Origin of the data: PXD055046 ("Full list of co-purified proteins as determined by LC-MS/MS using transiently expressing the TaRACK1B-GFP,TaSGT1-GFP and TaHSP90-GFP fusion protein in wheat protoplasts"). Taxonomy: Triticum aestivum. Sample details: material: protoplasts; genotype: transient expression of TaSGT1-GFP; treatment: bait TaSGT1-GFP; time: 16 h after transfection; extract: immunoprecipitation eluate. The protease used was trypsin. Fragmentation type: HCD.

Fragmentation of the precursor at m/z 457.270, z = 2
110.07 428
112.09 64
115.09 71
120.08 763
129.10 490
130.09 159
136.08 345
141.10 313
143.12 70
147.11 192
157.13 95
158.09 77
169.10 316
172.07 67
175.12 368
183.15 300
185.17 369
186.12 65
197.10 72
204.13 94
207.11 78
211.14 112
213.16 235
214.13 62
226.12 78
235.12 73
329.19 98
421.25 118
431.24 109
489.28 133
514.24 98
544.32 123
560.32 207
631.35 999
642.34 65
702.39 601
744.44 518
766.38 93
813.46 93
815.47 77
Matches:
1) PLAAAAAATR at M+1 (prob. 0.75)
Labelled peaks: 631.35 is y7 | 702.39 is y8 | 175.12 is y1 | 183.15 is a2 | 560.32 is y6 | 489.28 is y5 | 211.14 is b2 | 329.19 is y3-H2O | 158.09 is y1-NH3 | 815.47 is y9 | 112.09 is immonium R-NH3